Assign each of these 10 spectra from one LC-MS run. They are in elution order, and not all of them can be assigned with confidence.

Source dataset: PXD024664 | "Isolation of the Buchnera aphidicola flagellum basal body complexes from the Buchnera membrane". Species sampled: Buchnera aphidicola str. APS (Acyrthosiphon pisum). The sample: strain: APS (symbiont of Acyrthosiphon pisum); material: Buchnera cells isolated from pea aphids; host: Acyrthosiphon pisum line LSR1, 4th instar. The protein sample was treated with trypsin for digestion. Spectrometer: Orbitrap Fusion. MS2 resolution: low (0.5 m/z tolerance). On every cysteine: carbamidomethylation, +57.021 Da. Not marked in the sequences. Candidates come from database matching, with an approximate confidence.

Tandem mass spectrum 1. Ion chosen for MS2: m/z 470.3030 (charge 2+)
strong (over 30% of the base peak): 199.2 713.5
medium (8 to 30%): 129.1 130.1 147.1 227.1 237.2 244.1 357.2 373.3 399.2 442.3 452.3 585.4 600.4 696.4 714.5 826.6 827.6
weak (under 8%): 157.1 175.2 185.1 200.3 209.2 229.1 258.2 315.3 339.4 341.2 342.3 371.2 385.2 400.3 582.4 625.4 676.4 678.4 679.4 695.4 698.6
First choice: IIIERPAK (85%)
Fragment matches: 713.5 -> y6, 199.2 -> a2, 826.6 -> y7, 714.5 -> y6+i, 129.1 -> y1-18, 227.1 -> b2, 600.4 -> y5, 357.2 -> y6(2+), 827.6 -> y7+i, 696.4 -> y6-17, 147.1 -> y1, 315.3 -> y3, 209.2 -> b2-18, 695.4 -> y6-18, 625.4 -> b5, 582.4 -> y5-18

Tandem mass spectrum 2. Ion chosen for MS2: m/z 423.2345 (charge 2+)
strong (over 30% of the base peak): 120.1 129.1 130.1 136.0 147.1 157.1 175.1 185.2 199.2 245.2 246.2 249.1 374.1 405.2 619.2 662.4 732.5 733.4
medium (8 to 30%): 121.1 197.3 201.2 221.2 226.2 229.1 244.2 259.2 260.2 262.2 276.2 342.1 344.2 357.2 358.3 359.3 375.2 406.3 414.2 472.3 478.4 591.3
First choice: IIDEEVK (90%); else EDIILDK (5%)
More than one sequence is compatible with the scan.
Fragment matches (top candidate): 147.1 -> y1, 129.1 -> y1-18, 199.2 -> a2, 619.2 -> y5, 732.5 -> y6, 246.2 -> y2, 357.2 -> y3-18, 342.1 -> b3, 229.1 -> y2-17, 414.2 -> precursor-18(2+)

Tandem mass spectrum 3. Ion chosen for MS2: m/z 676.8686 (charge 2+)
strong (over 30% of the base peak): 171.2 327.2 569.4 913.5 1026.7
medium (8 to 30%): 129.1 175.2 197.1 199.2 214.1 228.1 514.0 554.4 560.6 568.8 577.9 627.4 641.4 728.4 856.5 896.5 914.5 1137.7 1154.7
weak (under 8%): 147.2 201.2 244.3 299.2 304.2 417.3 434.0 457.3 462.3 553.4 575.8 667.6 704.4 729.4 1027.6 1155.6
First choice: VVQIGQSSHIER (99%)
Fragment matches: 913.5 -> y8, 1026.7 -> y9, 327.2 -> b3, 171.2 -> a2, 728.4 -> y6, 914.5 -> y8+i, 1154.7 -> y10, 199.2 -> b2, 577.9 -> y10(2+), 627.4 -> y11(2+), 896.5 -> y8-17, 641.4 -> y5, 175.2 -> y1, 856.5 -> y7, 514.0 -> y9(2+), 554.4 -> y4, 1027.6 -> y9+i, 417.3 -> y3, 1155.6 -> y10+i, 304.2 -> y2, 299.2 -> a3, 457.3 -> y8(2+), 729.4 -> y6+i

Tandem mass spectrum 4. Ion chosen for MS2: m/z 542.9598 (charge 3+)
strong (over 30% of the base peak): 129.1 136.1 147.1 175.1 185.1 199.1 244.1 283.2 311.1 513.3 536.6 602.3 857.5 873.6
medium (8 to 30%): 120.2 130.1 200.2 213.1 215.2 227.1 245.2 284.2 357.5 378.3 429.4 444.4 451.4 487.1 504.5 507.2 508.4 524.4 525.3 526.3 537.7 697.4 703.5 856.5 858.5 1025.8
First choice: KFYYPNNQKPSLK (50%)
Fragment matches: 129.1 -> y1-18, 136.1 -> immonium Y, 513.3 -> y9(2+), 147.1 -> y1, 602.3 -> b4, 120.2 -> immonium F, 444.4 -> y4, 1025.8 -> y9, 504.5 -> y9-18(2+), 451.4 -> y11(3+)

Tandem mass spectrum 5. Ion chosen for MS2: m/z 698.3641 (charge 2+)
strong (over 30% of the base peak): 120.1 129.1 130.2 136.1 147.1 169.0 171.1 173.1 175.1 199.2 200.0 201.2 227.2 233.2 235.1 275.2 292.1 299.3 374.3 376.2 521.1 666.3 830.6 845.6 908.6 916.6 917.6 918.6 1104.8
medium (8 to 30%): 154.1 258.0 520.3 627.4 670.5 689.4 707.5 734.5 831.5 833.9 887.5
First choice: YQEIEIMLTQK (65%)
Fragment matches: 129.1 -> y1-18, 292.1 -> b2, 147.1 -> y1, 275.2 -> y2, 376.2 -> y3, 1104.8 -> y9, 258.0 -> y2-17, 689.4 -> precursor-18(2+)

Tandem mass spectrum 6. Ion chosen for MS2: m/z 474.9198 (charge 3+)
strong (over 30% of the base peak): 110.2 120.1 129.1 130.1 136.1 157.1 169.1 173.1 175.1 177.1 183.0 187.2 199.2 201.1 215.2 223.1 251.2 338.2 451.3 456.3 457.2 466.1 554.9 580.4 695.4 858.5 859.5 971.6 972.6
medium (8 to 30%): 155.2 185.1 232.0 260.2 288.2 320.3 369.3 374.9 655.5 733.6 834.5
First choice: unidentified

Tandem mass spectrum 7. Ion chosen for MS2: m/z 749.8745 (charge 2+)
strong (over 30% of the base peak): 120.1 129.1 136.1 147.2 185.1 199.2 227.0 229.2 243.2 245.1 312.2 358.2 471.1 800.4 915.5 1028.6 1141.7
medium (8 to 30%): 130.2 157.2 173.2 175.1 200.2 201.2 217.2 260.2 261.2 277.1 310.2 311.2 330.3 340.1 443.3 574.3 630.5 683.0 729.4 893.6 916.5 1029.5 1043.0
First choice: EDILIDAGNTFYK (99%)
Fragment matches: 915.5 -> y8, 245.1 -> b2, 358.2 -> b3, 1028.6 -> y9, 120.1 -> immonium F, 136.1 -> immonium Y, 1141.7 -> y10, 227.0 -> b2-18, 147.2 -> y1, 129.1 -> y1-18, 800.4 -> y7, 340.1 -> b3-18, 729.4 -> y6, 310.2 -> y2, 916.5 -> y8+i, 443.3 -> a4, 217.2 -> a2, 330.3 -> a3, 1029.5 -> y9+i

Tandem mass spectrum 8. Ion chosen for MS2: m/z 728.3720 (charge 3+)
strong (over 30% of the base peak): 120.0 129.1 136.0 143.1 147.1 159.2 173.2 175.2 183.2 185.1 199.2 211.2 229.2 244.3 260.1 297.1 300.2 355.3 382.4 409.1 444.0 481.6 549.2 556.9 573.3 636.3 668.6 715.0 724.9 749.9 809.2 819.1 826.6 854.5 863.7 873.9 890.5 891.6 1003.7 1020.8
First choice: unknown

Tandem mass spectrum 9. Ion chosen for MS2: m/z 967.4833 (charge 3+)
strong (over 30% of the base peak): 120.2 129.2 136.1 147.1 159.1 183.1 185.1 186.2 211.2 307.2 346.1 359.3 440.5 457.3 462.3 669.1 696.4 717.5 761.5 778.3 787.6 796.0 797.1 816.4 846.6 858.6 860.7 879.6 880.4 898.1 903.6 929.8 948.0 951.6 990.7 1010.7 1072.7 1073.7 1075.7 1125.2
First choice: no confident match

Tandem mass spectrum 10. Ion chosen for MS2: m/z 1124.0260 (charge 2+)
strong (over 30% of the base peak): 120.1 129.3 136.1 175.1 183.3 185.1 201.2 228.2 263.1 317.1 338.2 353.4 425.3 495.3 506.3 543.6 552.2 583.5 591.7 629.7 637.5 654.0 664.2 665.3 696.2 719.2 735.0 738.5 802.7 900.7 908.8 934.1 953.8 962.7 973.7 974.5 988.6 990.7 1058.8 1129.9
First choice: VYLNDYIEEQIESVDFDR (45%)
Fragment matches: 552.2 -> y4, 263.1 -> b2, 136.1 -> immonium Y, 175.1 -> y1, 120.1 -> immonium F, 738.5 -> y6